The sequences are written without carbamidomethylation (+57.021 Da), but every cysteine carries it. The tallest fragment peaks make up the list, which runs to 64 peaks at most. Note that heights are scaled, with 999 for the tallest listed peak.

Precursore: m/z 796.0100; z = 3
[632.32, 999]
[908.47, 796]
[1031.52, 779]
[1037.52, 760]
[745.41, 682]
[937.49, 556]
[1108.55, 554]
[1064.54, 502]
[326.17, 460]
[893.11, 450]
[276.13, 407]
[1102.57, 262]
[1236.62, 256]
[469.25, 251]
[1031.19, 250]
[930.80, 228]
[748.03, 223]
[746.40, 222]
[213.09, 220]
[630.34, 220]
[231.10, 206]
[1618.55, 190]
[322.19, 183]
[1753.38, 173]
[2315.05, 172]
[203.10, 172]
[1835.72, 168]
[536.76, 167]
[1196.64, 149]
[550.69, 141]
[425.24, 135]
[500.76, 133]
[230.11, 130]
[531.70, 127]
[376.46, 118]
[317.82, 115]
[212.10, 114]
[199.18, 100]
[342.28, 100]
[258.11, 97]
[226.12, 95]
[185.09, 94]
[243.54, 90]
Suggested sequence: FQYECGN(+0.98)YSGAAEYLYFFR (highly likely); alternatively FQYECGNYSGAAEYLYFFR as its M+1 isotope (less likely)
Error: +1.4 ppm; Matched intensity: 40%; Backbone bonds with an ion: 9 of 18; Protein's organism: Homo sapiens
Fragment assignments (best match): 632.32 -> y4, 908.47 -> y6, 1037.52 -> y7, 745.41 -> y5, 1108.55 -> y8, 276.13 -> b2, 1236.62 -> y10, 469.25 -> y3, 322.19 -> y2

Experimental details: Sampled organism(s): Homo sapiens. Proteolysis was carried out with trypsin. Precursors were fragmented using HCD.